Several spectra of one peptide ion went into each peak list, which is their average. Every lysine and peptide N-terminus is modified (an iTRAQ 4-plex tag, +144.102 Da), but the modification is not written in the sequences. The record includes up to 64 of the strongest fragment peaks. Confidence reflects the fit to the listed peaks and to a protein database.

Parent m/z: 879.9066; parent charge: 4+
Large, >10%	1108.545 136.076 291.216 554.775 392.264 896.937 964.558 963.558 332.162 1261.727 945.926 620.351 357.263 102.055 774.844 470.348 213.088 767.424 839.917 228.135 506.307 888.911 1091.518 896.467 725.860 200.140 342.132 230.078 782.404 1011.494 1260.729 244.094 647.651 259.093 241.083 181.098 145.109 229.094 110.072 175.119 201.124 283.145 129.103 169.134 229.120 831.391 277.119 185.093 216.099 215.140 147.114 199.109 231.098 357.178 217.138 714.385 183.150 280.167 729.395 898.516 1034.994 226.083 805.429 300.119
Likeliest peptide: VILS[Phospho]ESNEHSNNLDNFEEIPDEFNNTK (prob. 70%); alternatively VILSES[Phospho]NEHSNNLDNFEEIPDEFNNTK (prob. 20%); alternatively VILSESNEHS[Phospho]NNLDNFEEIPDEFNNTK (prob. 5%)
Localization is not certain.
Interpreted peaks for the first candidate: y1 (291.216), y2 (392.264), y3 (506.307), y4 (620.351), y5 (767.424), y6 (896.467), y7 (1011.494), y8 (1108.545), y8++ (554.775), b2 (357.263), b3 (470.348), b12++ (774.844), b13++ (831.391), b14++ (888.911), b15++ (945.926), y8-NH3 (1091.518), b12-H3PO4++ (725.860), b13-H3PO4++ (782.404), b14-H3PO4++ (839.917), b15-H3PO4++ (896.937), b17-H3PO4++ (1034.994), internal PD-CO (185.093), internal NL-CO (200.140), internal LD-CO (201.124), internal PD (213.088), internal NT (216.099), internal NE-H2O (226.083), internal NL (228.135), internal NN (229.094), internal LD (229.120), internal DN (230.078), internal EE-CO (231.098), internal EE-H2O (241.083), internal NE (244.094), internal EE (259.093), internal FE (277.119), internal PDE (342.132), Imm-E (102.055), Imm-H (110.072), tag ion (145.109)

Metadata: Sample source (organism): Plasmodium falciparum. Dissociation method: HCD.